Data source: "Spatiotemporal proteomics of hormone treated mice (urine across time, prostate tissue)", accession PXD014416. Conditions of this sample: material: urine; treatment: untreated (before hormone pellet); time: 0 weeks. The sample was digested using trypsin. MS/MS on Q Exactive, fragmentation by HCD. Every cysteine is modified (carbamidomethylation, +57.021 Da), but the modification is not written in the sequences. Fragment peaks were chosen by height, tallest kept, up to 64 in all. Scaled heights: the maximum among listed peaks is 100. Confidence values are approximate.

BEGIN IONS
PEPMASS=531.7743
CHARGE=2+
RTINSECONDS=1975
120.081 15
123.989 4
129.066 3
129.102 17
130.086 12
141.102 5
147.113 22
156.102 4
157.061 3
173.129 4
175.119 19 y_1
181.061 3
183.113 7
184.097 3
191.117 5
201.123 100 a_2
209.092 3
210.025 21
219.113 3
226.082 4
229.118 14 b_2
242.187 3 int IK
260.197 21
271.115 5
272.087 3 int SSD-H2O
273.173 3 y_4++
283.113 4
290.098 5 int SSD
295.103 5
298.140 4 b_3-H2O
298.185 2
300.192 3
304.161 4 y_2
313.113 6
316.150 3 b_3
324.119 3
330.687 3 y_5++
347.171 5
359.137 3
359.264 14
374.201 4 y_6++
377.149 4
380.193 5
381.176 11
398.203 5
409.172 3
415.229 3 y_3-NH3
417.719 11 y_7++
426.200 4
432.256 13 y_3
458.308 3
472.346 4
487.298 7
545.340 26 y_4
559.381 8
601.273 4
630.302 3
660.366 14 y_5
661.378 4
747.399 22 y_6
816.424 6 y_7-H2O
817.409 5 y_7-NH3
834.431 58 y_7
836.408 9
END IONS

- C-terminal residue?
  Arginine, symbol R.

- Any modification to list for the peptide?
  No, nothing to report.

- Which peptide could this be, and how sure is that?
  DLSSDIKER (99%)

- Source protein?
  Major urinary protein 11 (Mup11, P04938), residues 144 to 152; number of other genes with the same peptide: 16.